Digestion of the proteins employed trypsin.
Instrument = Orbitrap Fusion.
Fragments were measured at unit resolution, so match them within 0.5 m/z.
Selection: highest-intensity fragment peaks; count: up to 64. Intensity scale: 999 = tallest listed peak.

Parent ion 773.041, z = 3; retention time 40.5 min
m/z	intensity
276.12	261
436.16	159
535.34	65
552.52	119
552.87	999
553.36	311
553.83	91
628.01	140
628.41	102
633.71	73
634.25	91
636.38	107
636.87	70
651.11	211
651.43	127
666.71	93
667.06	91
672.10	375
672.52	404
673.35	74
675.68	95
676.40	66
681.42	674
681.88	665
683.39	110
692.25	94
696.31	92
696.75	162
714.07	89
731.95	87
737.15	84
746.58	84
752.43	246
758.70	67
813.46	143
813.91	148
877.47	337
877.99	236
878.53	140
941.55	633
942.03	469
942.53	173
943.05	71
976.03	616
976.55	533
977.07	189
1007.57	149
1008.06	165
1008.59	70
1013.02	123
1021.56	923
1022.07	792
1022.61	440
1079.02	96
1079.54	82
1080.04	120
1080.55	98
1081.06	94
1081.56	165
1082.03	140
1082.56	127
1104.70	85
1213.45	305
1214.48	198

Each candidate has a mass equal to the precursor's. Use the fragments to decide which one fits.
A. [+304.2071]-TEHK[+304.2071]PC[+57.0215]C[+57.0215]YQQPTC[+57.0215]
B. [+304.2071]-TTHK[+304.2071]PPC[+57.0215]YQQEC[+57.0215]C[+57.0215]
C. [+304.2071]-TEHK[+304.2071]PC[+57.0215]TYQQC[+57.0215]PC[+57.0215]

(C)

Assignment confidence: 99%
Fragment annotation: 276.12 (y2), 436.16 (y3), 535.34 (b2), 552.87 (b4++), 672.52 (b3 or b6-H2O++), 681.42 (b6++), 692.25 (y5), 731.95 (b7++), 813.91 (b8++), 877.47 (b9++), 941.55 (b10++), 1021.56 (b11++), 1104.70 (b4), 1213.45 (y9), 1214.48 (y9 13C)